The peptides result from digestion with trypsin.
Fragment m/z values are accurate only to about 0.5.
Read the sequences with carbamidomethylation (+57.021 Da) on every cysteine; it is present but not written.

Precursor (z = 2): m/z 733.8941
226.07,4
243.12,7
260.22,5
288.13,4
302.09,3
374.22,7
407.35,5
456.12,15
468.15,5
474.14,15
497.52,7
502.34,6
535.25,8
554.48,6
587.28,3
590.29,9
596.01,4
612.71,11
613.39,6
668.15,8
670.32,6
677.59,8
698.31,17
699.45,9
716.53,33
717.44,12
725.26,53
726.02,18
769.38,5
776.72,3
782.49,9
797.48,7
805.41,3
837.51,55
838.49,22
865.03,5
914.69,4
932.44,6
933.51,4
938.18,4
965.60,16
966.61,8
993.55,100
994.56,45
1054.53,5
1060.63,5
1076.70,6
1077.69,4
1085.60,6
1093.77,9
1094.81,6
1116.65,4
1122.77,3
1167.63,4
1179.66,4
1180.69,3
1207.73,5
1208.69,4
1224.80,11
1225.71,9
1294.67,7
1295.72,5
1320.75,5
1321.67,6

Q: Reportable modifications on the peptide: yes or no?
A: Nope.

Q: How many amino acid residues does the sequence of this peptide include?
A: The peptide has 12 residues.

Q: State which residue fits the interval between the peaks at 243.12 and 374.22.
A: The match is methionine (M): gap 131.10, residue mass 131.04.

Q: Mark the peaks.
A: b2-NH3 226.07, b2 243.12, y2 260.22, b3 374.22, y3 407.35, a4 474.14, b4 502.34, y4 554.48, y10(2+) 612.71, b5-NH3 613.39, y11-H2O(2+) 668.15, precursor-H2O(2+) 725.26, b7-NH3 797.48, y7 837.51, y7 13C 838.49, y8 965.60, y8 13C 966.61, b9 1060.63, y9-NH3 1076.70, y9-NH3 13C 1077.69, y9 1093.77, y9 13C 1094.81, a10 1179.66, y10 1224.80, y10 13C 1225.71, b11 1320.75

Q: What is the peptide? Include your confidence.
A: {"NQMQKPSVFFLK": "confident"}

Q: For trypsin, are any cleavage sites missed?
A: Missed cleavages: none.

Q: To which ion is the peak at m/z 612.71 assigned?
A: What appears at m/z 612.71 is y10(2+), namely the last 10 residues (MQKPSVFFLK), charge 2+.

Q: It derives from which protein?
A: Diaminopimelate decarboxylase (lysA, A0A0H3KCP4), residues 388 to 399.